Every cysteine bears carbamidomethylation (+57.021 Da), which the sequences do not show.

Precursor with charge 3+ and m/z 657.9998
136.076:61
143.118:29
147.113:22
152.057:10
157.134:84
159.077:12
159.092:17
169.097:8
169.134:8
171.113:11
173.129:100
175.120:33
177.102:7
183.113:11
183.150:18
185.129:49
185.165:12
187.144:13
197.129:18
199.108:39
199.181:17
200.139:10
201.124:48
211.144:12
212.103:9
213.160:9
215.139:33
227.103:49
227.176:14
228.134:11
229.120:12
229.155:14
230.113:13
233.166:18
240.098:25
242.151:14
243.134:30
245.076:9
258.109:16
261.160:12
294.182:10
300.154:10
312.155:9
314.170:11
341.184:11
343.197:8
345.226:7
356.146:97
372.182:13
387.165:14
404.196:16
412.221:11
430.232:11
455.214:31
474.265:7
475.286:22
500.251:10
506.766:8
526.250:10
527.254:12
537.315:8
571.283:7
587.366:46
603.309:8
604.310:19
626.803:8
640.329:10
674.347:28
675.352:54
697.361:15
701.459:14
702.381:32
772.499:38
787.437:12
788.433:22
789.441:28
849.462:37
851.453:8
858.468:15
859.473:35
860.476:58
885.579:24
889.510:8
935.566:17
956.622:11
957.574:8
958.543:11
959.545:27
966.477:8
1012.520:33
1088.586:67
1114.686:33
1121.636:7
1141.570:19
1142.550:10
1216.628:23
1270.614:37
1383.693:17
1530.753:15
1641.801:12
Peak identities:
y1 +R: 175.120
y5: 587.366
y5^2: 294.182
y7 +FD: 849.462
y8 +Y: 1012.520
y8^2: 506.766
y9 +E: 1141.570
y9^2: 571.283
y11 +LQ(deam): 1383.693
y12 +F: 1530.753
b2 +AL: 185.129
b3 +E: 314.170
b6 +QFL: 702.381
b10: 1270.614
y3-17^2: 200.139
y10-18^2: 626.803
y13-17: 1641.801
a2: 157.134
Imm-Y: 136.076
Leading candidate: ALEQFLQ(deam)EYFDGNLKR
Probability correct: 98%
Elemental formula: C90H134N22O28 | Precursor error: +1.9 ppm | Matched intensity: 25% | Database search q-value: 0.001 | From protein: Protein disulfide-isomerase A3 (Pdia3, P27773)

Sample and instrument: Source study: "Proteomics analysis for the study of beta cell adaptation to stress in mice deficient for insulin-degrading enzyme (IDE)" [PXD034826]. The sample comes from Mus musculus. Proteins were cut into peptides with trypsin. Instrument for these spectra: timsTOF. Multiply charged fragments may be listed at their singly charged m/z, since the data were charge-deconvoluted.